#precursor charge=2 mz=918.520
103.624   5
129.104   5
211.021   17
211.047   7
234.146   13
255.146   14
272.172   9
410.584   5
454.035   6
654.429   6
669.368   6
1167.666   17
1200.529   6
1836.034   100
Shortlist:
  GVDQIRPLSSEVGLLPR [0.60]
Assignments: 129.104 = a2 | 255.146 = y2-NH3 | 272.172 = y2 | 654.429 = y6 | 669.368 = b6 | 1167.666 = y11 | 1836.034 = precursor

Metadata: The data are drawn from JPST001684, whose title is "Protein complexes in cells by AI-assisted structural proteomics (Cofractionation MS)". Source species: Bacillus subtilis subsp. subtilis str. 168. The study maps protein–protein interactions in Bacillus subtilis by combining in-cell crosslinking MS, co-fractionation MS and AlphaFold-Multimer structure prediction. In this co-fractionation dataset, lysates of cells crosslinked in vivo with DSSO and of untreated cells (three replicates each) were separated by size exclusion chromatography and fractions analysed by label-free LC-MS/MS to compare co-elution profiles. Sample conditions: strain: 168. For digestion, trypsin was used. The experiment used Q Exactive as its mass spectrometer.